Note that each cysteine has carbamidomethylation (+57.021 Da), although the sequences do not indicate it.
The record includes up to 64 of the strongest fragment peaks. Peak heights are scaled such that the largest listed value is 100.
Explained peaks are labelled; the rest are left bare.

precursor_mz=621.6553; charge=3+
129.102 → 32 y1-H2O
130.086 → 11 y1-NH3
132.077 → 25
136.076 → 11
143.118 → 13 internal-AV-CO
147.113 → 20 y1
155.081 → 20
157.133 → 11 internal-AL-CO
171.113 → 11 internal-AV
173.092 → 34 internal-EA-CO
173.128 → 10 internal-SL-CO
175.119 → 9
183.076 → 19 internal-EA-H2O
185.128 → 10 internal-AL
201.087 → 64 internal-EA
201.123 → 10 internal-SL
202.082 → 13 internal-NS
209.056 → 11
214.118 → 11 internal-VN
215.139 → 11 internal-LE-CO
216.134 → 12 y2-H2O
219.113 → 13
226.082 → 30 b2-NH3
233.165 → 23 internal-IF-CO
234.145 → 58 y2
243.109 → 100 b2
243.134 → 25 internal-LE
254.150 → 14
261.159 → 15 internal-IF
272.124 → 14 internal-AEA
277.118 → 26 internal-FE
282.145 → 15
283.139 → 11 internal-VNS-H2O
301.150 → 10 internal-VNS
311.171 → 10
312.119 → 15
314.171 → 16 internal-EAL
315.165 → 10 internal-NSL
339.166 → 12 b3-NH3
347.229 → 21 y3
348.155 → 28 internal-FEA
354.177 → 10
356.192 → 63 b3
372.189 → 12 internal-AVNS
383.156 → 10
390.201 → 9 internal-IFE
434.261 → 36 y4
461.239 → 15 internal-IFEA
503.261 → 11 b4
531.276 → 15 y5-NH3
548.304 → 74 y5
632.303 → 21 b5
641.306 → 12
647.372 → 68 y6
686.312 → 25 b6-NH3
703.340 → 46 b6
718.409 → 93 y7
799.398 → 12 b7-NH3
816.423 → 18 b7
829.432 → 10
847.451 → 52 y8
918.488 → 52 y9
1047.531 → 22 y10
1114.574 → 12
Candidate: NQIFEALEAEAVNSLSK 99%
Modifications: none
Molecular formula: C81H131N21O29
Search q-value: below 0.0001
From protein: Type II/IV secretion system protein, ATP binding domain (tadA, B6EQZ6)
Taxon: Aliivibrio salmonicida
Observed mass: 1861.944 Da

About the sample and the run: Sample: Aliivibrio salmonicida LFI1238. Conditions of this sample: strain: LFI1238; medium: minimal medium with 1% beta-chitin as sole carbon source; time: mid-exponential phase. The digest was prepared with trypsin. Fragment spectra were generated by HCD and measured on Q Exactive.